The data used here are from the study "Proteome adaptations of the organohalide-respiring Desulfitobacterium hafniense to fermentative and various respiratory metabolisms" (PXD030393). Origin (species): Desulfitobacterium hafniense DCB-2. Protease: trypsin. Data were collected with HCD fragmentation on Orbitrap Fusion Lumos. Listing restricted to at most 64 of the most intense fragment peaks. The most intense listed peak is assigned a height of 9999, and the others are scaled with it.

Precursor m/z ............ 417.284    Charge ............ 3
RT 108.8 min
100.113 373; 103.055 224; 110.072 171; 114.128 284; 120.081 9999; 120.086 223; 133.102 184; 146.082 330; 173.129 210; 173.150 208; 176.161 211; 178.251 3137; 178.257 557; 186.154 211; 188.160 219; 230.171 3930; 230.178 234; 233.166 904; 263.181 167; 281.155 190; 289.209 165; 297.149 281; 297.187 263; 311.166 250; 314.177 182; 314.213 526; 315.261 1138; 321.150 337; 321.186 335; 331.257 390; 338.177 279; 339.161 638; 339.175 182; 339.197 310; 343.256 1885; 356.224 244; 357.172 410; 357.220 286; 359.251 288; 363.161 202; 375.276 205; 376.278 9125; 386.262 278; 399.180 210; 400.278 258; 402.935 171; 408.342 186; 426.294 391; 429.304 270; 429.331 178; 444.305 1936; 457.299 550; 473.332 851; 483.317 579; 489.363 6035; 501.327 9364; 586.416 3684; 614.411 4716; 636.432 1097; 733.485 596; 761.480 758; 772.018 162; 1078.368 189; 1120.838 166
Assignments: 376.278 is y1, 489.363 is y2, 636.432 is y3, 343.256 is b1, 444.305 is b2, 501.327 is b3, 614.411 is b4, 761.480 is b5, 359.251 is y1-NH3, 426.294 is b2-H2O, 483.317 is b3-H2O, 315.261 is a1, 473.332 is a3, 586.416 is a4, 733.485 is a5, 120.081 is immonium F, 230.171 is whole tag
Top candidate: (+229.16)-LTGLFLK(+229.16) (secure)
Modifications: a TMT 6/10/11-plex tag on the N-terminus and a TMT 6/10/11-plex tag on K7
Molecular formula: C55[13C]8H106N10[15N]2O13
Explained intensity: 78%
Precursor neutral mass: 1248.830 Da
Order taken from the database: none